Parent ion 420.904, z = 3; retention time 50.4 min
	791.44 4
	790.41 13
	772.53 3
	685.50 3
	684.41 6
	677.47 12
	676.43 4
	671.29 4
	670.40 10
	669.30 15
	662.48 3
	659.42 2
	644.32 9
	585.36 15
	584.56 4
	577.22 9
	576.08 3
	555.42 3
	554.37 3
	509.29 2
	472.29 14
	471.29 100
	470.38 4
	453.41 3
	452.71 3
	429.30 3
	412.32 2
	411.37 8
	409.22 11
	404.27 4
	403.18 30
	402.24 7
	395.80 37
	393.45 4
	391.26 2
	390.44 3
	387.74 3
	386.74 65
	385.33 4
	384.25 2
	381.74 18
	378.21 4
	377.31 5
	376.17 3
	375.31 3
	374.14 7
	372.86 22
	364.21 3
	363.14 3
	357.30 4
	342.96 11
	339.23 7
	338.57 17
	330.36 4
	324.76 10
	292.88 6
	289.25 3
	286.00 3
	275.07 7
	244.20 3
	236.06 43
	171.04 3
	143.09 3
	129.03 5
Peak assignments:
471.29 y5
386.74 b7-18^2
236.06 y5^2
395.80 b7^2
472.29 y5 iso1
790.41 b7
677.47 b6
342.96 y7^2
374.14 y4
292.88 y6^2
791.44 b7 iso1
429.30 b4
Peptide matches:
- KNGEFTIPGLGK (confidence 0.50)
- KNGEFTIPGIGK (confidence 0.50)
The sequence fits with Ile and with Leu.
Neutral mass: 1259.690 Da

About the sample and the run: Organism of origin: Granulicella sp. The sample: strain: 5B5; genome: CP046444; material: cells (cytosolic protein extract); time: day 4 of growth; medium: PSYL5 medium. Protease used: trypsin. Acquisition details: instrument LTQ Orbitrap Velos, fragmentation CID. Low-resolution MS/MS; allow 0.5 m/z on fragment masses.